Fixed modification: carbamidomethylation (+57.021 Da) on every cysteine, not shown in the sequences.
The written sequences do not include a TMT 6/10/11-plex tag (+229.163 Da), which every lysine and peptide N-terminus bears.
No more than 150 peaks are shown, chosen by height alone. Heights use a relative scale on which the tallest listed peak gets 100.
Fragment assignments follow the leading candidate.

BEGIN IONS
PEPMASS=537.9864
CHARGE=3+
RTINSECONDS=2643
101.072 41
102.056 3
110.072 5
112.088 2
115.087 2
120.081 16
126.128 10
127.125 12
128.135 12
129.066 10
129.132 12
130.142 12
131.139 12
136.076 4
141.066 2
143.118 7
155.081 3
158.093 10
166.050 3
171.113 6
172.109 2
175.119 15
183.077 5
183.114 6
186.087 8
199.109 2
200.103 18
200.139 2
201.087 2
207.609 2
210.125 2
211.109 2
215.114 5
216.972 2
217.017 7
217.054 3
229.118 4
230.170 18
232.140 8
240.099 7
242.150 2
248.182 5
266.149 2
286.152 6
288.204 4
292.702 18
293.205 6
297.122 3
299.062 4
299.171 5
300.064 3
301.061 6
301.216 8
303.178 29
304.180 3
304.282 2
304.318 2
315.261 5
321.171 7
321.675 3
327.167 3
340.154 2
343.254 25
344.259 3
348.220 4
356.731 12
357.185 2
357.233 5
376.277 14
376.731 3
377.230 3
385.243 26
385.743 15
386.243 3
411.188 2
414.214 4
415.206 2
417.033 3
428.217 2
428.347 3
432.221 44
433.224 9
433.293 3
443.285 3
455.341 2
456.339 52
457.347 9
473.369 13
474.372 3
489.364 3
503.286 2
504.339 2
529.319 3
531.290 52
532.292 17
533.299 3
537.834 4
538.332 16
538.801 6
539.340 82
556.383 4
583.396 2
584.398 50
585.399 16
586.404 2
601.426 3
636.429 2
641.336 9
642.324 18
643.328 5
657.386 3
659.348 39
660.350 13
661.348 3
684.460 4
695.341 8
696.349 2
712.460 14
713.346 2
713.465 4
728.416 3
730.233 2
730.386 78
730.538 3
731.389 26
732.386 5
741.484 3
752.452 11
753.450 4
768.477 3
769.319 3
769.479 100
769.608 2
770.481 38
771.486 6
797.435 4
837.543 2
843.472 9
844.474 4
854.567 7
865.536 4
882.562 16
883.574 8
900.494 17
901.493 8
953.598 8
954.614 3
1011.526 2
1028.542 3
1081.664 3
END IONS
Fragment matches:
- imm. Q, 101.072
- imm. E, 102.056
- imm. R-NH3, 112.088
- reporter ion, 126.128
- reporter ion, 127.125
- reporter ion, 128.135
- internal-AG, 129.066
- reporter ion, 129.132
- reporter ion, 130.142
- reporter ion, 131.139
- internal-GL-CO, 143.118
- y1-NH3+, 158.093
- internal-GL, 171.113
- internal-AQ-CO, 172.109
- y1+, 175.119
- internal-EA-H2O, 183.077
- internal-QG, 186.087
- internal-AQ, 200.103
- internal-EA, 201.087
- y4-H2O++, 207.609
- internal-VE-H2O, 211.109
- y2-NH3+, 215.114
- internal-VE, 229.118
- cleaved tag, 230.170
- y2+, 232.140
- internal-LQ, 242.150
- y5++, 266.149
- y3-NH3+, 286.152
- internal-QGL, 299.171
- y3+, 303.178
- y3+ 13C, 304.180
- a1+, 315.261
- y6-H2O++, 321.171
- y6-H2O++ 13C, 321.675
- b1+, 343.254
- b1+ 13C, 344.259
- y7-NH3++, 357.185
- y4-H2O+, 414.214
- internal-AQVE, 428.217
- a2+, 428.347
- y4+, 432.221
- y4+ 13C, 433.224
- b2+, 456.339
- b2+ 13C, 457.347
- y5+, 531.290
- y5+ 13C, 532.292
- y5+ 13C2, 533.299
- b3+, 584.398
- b3+ 13C, 585.399
- b3+ 13C2, 586.404
- y6-H2O+, 641.336
- y6-NH3+, 642.324
- y6-NH3+ 13C, 643.328
- y6+, 659.348
- y6+ 13C, 660.350
- y6+ 13C2, 661.348
- a4+, 684.460
- b4+, 712.460
- b4+ 13C, 713.465
- y7+, 730.386
- y7+ 13C, 731.389
- y7+ 13C2, 732.386
- a5+, 741.484
- b5-NH3+, 752.452
- b5-NH3+ 13C, 753.450
- b5+, 769.479
- b5+ 13C, 770.481
- b5+ 13C2, 771.486
- y8+, 843.472
- y8+ 13C, 844.474
- a6+, 854.567
- b6-NH3+, 865.536
- b6+, 882.562
- y9+, 900.494
- y9+ 13C, 901.493
- b7+, 953.598
- y10-NH3+, 1011.526
- y10+, 1028.542
- b8+, 1081.664
Interpretation: LLQQGLAQVEAGR (prob. 99%)
Modifications: only the fixed ones | Molecular formula: C67[13C]4H123N20[15N]O21 | Calculated mass: 1610.9307 Da | Mass error: +4.1 ppm | Share of listed intensity explained: 71% | Backbone bonds with an ion: 12 of 12 | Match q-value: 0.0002 | Source protein: Neurosecretory protein VGF (Vgf, P20156) | Location: 299-311 | Residues the ladder does not order: none

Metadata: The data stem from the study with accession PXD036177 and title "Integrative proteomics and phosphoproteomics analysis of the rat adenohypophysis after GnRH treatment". Sampled organism(s): Rattus norvegicus. Sample conditions: material: adenohypophysis; multiplexed conditions: negative control and GnRH (gonadorelin) treated. Proteins were proteolysed with trypsin. Recorded with HCD fragmentation (instrument: Q Exactive HF).